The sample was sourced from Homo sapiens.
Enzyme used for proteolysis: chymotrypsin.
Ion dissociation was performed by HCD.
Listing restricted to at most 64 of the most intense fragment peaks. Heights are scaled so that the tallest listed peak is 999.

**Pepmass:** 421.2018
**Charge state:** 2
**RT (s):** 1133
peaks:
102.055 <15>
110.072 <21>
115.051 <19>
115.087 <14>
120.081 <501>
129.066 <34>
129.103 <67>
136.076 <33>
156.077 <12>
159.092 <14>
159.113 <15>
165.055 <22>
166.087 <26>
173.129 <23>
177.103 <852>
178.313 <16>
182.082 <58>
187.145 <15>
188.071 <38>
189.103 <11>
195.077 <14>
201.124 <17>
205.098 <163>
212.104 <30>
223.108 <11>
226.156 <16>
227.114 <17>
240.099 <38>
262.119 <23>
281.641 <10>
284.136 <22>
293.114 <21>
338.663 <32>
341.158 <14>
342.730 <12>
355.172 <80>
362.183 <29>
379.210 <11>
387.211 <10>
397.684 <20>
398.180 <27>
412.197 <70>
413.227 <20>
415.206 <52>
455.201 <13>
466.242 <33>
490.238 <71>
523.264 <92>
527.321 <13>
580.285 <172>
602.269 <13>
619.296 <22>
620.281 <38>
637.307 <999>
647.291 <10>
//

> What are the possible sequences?
1) GFGGGSRGF, 85%
2) GFGGGSFRG, 15%
More than one sequence is compatible with the scan.

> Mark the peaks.
y1 = 166.087 | y2 = 223.108 | y3 = 379.210 | y4 = 466.242 | y5 = 523.264 | y6 = 580.285 | y7 = 637.307 | b2 = 205.098 | b3 = 262.119 | b7 = 619.296 | b8++ = 338.663 | y3-NH3 = 362.183 | y6-H2O++ = 281.641 | y7-NH3 = 620.281 | b7-NH3 = 602.269 | a2 = 177.103 | p-H2O++ = 412.197 | internal-GG = 115.051 | F immonium = 120.081

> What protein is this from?
Keratin, type I cytoskeletal 9 (KRT9, P35527), residues 89 to 97.